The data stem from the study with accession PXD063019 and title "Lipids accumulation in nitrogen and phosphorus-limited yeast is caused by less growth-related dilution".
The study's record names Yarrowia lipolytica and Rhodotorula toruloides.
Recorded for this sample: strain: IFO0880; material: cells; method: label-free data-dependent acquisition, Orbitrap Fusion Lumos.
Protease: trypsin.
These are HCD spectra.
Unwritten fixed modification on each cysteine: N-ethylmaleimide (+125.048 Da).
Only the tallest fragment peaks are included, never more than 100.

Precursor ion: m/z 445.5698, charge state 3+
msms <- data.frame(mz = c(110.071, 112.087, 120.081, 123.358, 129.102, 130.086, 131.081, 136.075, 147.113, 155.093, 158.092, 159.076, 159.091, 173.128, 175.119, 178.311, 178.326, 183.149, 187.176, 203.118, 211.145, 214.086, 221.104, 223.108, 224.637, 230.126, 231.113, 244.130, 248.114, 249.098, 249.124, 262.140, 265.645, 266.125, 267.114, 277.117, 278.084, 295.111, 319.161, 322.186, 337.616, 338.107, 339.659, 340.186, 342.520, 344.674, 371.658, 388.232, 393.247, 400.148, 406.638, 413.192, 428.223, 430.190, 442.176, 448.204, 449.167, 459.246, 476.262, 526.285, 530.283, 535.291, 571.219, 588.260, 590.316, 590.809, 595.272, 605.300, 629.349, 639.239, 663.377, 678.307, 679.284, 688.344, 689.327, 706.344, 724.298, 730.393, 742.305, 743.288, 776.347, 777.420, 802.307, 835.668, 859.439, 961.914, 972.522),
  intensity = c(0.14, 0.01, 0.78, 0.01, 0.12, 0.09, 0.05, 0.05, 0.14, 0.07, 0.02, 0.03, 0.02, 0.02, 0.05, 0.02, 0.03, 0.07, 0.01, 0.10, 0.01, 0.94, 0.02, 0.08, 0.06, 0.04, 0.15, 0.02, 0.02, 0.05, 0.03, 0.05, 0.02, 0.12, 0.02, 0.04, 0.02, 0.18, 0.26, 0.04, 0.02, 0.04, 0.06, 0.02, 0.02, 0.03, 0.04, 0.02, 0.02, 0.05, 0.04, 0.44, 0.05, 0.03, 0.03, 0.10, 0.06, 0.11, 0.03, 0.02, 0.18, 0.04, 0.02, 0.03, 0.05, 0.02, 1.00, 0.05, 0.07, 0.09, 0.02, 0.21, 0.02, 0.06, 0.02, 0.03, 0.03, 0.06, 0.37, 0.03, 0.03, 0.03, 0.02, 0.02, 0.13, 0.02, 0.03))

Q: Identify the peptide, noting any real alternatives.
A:
* HQPIETVAHFR	confident, 99%

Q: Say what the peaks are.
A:
mz,ion
120.081,Imm-F
530.283,y4
110.071,Imm-H
859.439,y7
266.125,b2
459.246,y3
629.349,y5
688.344,b6-H2O
730.393,y6
590.316,y10-H2O++
249.098,b2-NH3
605.300,b5
175.119,y1
535.291,y9++
322.186,y2
230.126,y3++
344.674,b6-H2O++
476.262,b4
706.344,b6
972.522,y8
590.809,y10-NH3++
265.645,y4++
340.186,PIE internal
689.327,b6-NH3
248.114,b2-H2O
526.285,y9-H2O++
158.092,y1-NH3
112.087,Imm-R-NH3